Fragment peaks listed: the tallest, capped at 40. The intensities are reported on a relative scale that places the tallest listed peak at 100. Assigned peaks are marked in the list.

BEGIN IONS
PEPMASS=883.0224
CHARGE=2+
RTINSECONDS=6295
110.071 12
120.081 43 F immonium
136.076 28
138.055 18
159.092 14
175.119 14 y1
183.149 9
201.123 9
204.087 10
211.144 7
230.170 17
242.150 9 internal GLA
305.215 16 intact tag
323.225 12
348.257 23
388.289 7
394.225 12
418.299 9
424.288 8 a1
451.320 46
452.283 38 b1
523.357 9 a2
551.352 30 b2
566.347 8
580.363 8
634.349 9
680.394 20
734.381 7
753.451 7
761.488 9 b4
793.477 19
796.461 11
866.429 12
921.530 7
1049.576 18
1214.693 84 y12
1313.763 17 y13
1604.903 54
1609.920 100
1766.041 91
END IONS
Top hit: (+304.21)-FVPIIGLAMSLSGR - 0.90
Modified residues: a TMTpro tag on the N-terminus | Formula: C75[13C]7H138N18[15N]2O20S | Share of listed intensity explained: 31% | Measured neutral mass: 1764.030 Da | Stretches of unproven order: P3-I4, I5-G13

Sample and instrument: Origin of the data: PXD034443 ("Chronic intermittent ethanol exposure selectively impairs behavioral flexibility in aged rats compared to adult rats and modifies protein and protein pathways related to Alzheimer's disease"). The origin of the sample is Rattus norvegicus. The peptides result from digestion with trypsin. Which instrument? Q Exactive HF.